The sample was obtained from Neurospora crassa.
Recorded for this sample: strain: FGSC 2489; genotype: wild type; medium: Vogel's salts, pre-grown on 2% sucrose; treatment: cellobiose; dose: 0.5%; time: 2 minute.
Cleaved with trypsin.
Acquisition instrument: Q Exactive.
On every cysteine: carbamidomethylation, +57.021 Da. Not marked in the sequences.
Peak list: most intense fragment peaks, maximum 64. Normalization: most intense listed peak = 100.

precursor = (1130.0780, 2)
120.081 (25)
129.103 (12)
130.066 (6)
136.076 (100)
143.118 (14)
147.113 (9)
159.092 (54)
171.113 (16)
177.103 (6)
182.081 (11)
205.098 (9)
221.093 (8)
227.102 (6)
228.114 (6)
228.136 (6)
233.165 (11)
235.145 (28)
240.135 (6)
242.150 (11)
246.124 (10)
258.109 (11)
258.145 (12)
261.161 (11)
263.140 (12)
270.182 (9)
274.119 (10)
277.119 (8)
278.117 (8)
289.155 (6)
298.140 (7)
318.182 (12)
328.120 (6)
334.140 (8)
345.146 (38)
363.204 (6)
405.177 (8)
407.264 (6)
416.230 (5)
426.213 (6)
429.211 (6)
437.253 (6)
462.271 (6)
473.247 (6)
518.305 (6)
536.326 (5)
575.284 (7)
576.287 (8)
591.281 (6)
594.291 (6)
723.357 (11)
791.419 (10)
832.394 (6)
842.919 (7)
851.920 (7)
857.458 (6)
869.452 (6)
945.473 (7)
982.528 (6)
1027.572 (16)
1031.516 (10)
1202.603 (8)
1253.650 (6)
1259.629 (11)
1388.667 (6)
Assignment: GLSWGGSLIRPEATGYGLVYY (90%)
Molecular formula: C106H155N25O30
Theoretical neutral mass: 2258.1372 Da
Mass error: +1.9 ppm
Share of listed intensity explained: 53%
Bond coverage: 8 of 20
Species: Neurospora crassa
Measured neutral mass: 2258.141 Da
Cleavage: one end was not made by the enzyme
Stretches of unproven order: G1-L2, W4-I9, P11-E12, A13-G17, L18-V19
Interpreted peaks: imm Y at 136.076 | a2 at 143.118 | imm W at 159.092 | b2 at 171.113 | y1 at 182.081 | int GY at 221.093 | int PE at 227.102 | int VY-CO at 235.145 | b3-H2O at 240.135 | int SW-CO at 246.124 | b3 at 258.145 | int VY at 263.140 | int GLV at 270.182 | int SW at 274.119 | int PEA at 298.140 | y2 at 345.146 | b4-H2O at 426.213 | b17-H2O^2+ at 842.919 | b17^2+ at 851.920 | b10 at 1027.572 | b12 at 1253.650 | y12 at 1388.667